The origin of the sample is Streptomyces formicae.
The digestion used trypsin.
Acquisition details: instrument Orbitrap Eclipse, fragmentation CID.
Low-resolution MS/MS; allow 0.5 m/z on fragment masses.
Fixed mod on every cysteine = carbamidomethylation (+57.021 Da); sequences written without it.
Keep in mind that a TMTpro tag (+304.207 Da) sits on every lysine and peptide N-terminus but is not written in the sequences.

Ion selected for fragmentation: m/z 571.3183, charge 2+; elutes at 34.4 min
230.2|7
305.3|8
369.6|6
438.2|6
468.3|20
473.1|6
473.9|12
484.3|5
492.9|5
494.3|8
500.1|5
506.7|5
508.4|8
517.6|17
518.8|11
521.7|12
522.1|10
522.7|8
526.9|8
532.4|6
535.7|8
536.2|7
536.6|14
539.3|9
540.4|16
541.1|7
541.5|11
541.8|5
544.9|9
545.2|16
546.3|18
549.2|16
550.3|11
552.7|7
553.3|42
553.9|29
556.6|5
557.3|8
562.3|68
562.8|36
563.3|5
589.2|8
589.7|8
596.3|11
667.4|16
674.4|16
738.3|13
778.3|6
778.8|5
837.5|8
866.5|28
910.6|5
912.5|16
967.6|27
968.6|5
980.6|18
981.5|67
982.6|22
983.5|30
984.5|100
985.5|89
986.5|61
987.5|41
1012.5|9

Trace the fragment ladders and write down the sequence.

The precursor sits at m/z 571.3183 with charge 2+, so the neutral mass is 1140.622 Da.

b ladder as read from the N-terminus, with a proton (1.007) as the base:
b1 468.3: +467.3 = Y with the terminal +304.21
b2 596.3: +128.0 = Q
b3 667.4: +71.1 = A
b4 738.3: +70.9 = A
b5 866.5: +128.2 = Q
b6 967.6: +101.1 = T
From the final b ion to the full peptide (MH+, water subtracted): 156.0 = R

Answer: the peptide is YQAAQTR, with calculated mass 1140.621 Da.

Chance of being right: 99%
Identified fragments:
b1: 468.3
y5: 546.3
precursor-H2O 2+: 562.3
b2: 596.3
b3: 667.4
y6: 674.4
b4: 738.3
b5: 866.5
b6: 967.6
b6 isotope: 968.6